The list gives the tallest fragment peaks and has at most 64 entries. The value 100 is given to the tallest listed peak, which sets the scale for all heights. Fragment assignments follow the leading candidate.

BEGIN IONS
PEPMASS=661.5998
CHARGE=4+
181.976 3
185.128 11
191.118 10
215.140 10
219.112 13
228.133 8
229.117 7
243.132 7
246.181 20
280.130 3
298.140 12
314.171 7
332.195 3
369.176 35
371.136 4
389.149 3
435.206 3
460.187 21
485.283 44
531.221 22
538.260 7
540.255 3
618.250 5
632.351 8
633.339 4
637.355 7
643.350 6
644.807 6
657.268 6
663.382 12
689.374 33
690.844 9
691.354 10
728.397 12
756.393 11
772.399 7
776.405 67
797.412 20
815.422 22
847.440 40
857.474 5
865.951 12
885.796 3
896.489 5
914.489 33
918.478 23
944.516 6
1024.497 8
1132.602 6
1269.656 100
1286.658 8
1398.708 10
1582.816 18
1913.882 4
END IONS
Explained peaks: y2 246.181 | y5 637.355 | y8 944.516 | y11 1269.656 | y12 1398.708 | y13^2 756.393 | y14 1582.816 | b6 728.397 | b7 815.422 | b8 914.489 | b10 1132.602 | y12-H2O^2 690.844 | b7-H2O 797.412 | b8-H2O 896.489 | internal AIE 314.171 | internal FAI 332.195
Assignment: [Carbamidomethyl]-KVQLSDSVFAIEPNNHAVYLDVK
Probability: 0.30
Other possibilities: KVQLSD[Carbamidomethyl]SVFAIEPNNHAVYLDVK - 0.10; other - 0.60
Too few site-determining ions to place the modification firmly.

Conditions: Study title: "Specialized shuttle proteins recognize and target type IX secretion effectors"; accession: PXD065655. The sample was taken from Flavobacterium johnsoniae. Cells cross-linked with DSSO, lysed in DDM, anti-GFP agarose pull-down, short SDS-PAGE stacking, in-gel trypsin digest; nanoLC C18 50 cm, Q Exactive Plus, data-dependent top-10 HCD, label-free quantification. Sample details: strain: CJ1827 (streptomycin-resistant derivative of ATCC 17061); material: cell lysate; medium: Casitone Yeast Extract (CYE); extract: anti-GFP co-immunoprecipitation after DSSO cross-linking. Digestion was done with trypsin. Acquisition was done on Q Exactive Plus. These are deconvoluted peaks, so an ion of higher charge, the precursor included, can appear at its 1+ m/z.